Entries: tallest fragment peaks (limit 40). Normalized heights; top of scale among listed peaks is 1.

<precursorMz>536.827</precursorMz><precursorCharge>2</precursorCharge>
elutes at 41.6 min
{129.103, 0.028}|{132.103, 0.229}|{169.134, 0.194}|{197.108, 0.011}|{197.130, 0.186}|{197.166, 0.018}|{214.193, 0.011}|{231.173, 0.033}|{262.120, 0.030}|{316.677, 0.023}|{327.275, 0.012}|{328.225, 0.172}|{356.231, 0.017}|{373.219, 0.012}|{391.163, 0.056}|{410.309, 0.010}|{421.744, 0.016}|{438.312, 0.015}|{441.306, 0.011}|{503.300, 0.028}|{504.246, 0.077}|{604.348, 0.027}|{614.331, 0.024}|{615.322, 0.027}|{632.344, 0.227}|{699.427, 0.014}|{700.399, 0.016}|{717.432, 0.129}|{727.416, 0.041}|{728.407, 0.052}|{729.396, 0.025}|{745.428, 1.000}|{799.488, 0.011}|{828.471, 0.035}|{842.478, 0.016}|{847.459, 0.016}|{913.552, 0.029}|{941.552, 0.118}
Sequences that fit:
  KINFEIPVL - 0.99
Monoisotopic mass: 1071.6328 Da | Intensity explained: 93% | Bond coverage: 6 of 8 | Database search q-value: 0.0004 | Peptide ends: one end was not made by the enzyme | Residues whose order the peaks leave open: K1-N3
Fragment assignments: y1 = 132.103; y2 = 231.173; y3 = 328.225; y4 = 441.306; b3 = 356.231; b4 = 503.300; b5 = 632.344; b5^2+ = 316.677; b6 = 745.428; b6^2+ = 373.219; b7 = 842.478; b7^2+ = 421.744; b8 = 941.552; b5-18 = 614.331; b5-17 = 615.322; b6-18 = 727.416; b6-17 = 728.407; a2 = 214.193; a5 = 604.348; a6 = 717.432; a8 = 913.552; PV-28 internal = 169.134; PV internal = 197.130; NF internal = 262.120; NFE internal = 391.163; INFE internal = 504.246

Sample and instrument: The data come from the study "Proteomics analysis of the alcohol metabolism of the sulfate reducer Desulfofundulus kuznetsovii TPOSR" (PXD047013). The sample was taken from Desulfofundulus sp. TPOSR. Sample details: strain: TPOSR (DSM 110707); genome: GCF_011393055.1; material: cells; time: mid-exponential phase. enzyme=trypsin. Mass spectrometer: Orbitrap Exploris 480. Fragmentation method: HCD.